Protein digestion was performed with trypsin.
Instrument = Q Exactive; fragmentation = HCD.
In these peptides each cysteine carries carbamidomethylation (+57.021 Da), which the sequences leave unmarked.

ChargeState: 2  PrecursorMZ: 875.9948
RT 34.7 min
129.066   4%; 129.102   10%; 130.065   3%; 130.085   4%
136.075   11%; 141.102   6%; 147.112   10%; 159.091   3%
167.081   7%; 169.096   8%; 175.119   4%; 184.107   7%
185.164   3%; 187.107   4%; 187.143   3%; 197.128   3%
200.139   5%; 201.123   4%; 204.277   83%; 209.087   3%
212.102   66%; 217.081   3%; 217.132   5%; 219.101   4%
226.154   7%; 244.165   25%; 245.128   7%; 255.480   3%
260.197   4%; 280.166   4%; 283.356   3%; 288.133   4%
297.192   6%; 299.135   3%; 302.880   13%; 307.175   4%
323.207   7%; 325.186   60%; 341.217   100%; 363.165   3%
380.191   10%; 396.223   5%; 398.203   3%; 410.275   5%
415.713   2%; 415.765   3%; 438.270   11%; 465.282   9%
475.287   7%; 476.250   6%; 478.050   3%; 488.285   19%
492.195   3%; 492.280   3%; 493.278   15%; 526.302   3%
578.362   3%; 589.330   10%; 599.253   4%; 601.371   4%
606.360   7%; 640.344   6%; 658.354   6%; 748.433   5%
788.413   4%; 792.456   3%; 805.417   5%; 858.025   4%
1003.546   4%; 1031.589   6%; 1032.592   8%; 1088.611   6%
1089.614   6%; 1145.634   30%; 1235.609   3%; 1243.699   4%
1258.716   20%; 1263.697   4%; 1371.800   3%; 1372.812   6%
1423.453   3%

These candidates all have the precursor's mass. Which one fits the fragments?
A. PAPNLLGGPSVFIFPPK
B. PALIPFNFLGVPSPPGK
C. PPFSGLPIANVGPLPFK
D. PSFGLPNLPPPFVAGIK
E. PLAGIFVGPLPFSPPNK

A.

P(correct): 0.99
What each peak is:
129.102	y(1)-H2O
130.085	y(1)-NH3
141.102	a(2)
147.112	y(1)
169.096	b(2)
212.102	internal-GGP
226.154	y(2)-H2O
244.165	y(2)
299.135	internal-GGPS
323.207	y(3)-H2O
325.186	internal-PNL
341.217	y(3)
363.165	b(4)-NH3
380.191	b(4)
396.223	internal-APNL
438.270	internal-PNLL
465.282	a(5)
476.250	b(5)-NH3
488.285	y(4)
493.278	b(5)
578.362	a(6)
589.330	b(6)-NH3
601.371	y(5)
606.360	b(6)
748.433	y(6)
1003.546	b(11)
1031.589	y(9)
1032.592	y(9) isotope
1088.611	y(10)
1089.614	y(10) isotope
1145.634	y(11)
1258.716	y(12)
1263.697	b(13)
1371.800	y(13)